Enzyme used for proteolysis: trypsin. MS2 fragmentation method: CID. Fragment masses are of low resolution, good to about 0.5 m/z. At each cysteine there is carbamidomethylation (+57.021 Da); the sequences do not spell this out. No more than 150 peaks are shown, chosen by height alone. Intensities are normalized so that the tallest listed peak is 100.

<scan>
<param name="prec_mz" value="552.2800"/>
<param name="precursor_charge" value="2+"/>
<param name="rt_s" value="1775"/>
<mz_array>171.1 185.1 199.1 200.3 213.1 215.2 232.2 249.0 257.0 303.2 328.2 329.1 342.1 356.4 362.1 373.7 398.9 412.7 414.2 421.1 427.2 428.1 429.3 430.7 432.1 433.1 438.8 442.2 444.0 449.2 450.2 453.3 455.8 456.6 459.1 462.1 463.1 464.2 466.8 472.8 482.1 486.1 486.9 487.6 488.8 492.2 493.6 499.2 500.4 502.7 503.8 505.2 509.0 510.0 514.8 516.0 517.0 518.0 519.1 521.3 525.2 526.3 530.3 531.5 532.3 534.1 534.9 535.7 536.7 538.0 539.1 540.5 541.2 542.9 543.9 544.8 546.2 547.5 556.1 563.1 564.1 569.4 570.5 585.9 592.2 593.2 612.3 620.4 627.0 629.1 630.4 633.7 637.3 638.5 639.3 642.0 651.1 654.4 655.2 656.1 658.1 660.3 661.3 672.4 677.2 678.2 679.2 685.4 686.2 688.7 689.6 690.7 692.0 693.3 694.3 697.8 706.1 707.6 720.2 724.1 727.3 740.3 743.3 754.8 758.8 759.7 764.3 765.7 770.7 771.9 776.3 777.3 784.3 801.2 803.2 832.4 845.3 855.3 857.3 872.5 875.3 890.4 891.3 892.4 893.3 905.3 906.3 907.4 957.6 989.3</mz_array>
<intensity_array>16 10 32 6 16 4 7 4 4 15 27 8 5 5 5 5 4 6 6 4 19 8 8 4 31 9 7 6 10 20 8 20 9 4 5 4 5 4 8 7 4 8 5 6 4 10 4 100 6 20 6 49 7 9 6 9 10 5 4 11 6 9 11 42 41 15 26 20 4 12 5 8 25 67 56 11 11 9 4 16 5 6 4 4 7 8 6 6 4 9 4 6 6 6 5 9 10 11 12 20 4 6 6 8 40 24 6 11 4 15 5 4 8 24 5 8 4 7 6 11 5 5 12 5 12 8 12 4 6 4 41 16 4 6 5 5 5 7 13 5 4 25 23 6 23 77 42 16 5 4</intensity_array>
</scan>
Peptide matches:
1) VVEVNMEAGR, near certain
PTMs: none; Formula: C45H78N14O16S; Backbone bonds with an ion: 7 of 9; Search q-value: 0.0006; Precursor neutral mass: 1102.545 Da; Residues the ladder does not order: A8-R10
Marked peaks: a2 171.1; b2 199.1; y3 303.2; b3 328.2; b4 427.2; y4 432.1; y4 isotope 433.1; y8 2+ 453.3; y9 2+ 502.7; b5 541.2; precursor-H2O 2+ 542.9; y5 563.1; y5 isotope 564.1; y6 677.2; y7 776.3; y7 isotope 777.3; b7-NH3 784.3; b7 801.2; b8-NH3 855.3; y8 905.3; y8 isotope 906.3